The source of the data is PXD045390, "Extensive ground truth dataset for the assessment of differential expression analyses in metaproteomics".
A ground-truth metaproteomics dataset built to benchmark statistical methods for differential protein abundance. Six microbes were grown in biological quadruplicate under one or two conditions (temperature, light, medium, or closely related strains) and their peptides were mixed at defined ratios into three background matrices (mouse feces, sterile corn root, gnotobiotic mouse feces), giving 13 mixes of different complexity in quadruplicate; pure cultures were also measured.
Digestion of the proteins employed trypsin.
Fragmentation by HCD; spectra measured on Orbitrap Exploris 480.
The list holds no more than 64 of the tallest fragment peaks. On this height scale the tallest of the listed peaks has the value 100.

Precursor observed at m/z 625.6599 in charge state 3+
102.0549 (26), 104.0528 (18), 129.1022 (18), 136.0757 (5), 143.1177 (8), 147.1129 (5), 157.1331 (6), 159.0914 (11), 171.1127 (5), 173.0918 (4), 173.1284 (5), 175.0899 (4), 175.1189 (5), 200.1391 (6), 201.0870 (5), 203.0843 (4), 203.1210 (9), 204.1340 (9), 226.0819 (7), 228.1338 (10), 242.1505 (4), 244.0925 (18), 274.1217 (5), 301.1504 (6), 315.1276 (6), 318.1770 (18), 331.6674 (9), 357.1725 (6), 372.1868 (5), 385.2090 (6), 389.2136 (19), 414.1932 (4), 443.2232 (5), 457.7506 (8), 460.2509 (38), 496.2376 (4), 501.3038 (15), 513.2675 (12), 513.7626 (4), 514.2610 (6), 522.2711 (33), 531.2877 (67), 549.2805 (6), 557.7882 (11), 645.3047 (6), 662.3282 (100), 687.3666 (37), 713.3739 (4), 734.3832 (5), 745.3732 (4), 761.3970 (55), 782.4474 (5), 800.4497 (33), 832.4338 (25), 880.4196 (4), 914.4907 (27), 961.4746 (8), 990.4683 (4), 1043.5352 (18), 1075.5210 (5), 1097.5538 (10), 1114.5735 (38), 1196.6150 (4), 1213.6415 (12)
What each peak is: 147.11 -> y1; 204.13 -> y2; 318.18 -> y3; 389.21 -> y4; 460.25 -> y5; 531.29 -> y6; 662.33 -> y7; 331.67 -> y7^2; 761.40 -> y8; 832.43 -> y9; 961.47 -> y10; 1075.52 -> y11; 200.14 -> b2; 501.30 -> b5; 687.37 -> b7; 800.45 -> b8; 914.49 -> b9; 457.75 -> b9^2; 1043.54 -> b10; 522.27 -> b10^2; 1114.57 -> b11; 557.79 -> b11^2; 1213.64 -> b12; 129.10 -> y1-18; 301.15 -> y3-17; 372.19 -> y4-17; 443.22 -> y5-17; 514.26 -> y6-17; 645.30 -> y7-17; 385.21 -> b4-17; 242.15 -> b5-18^2; 782.45 -> b8-18; 513.27 -> b10-18^2; 513.76 -> b10-17^2; 1097.55 -> b11-17; 549.28 -> b11-17^2; 1196.62 -> b12-17; 143.12 -> AV-28 internal; 171.11 -> AV internal; 173.09 -> AT internal; 175.09 -> MA-28 internal; 201.09 -> EA internal; 203.08 -> MA internal; 226.08 -> NE-18 internal; 228.13 -> IN internal; 244.09 -> NE internal; 274.12 -> MAA internal; 315.13 -> NEA internal; 102.05 -> imm E; 104.05 -> imm M
Peptide candidates:
1. KATTVGEINEAVMAAANGK: high
Elemental formula: C78H135N23O28S | Calculated monoisotopic mass: 1873.9568 Da | Mass error: +0.6 ppm | Backbone bonds with an ion: 14 of 18 | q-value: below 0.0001 | Organism: Rhizobium johnstonii | Observed mass: 1873.958 Da | Residues the ladder does not order: K1-A2, T3-V5, G6-E7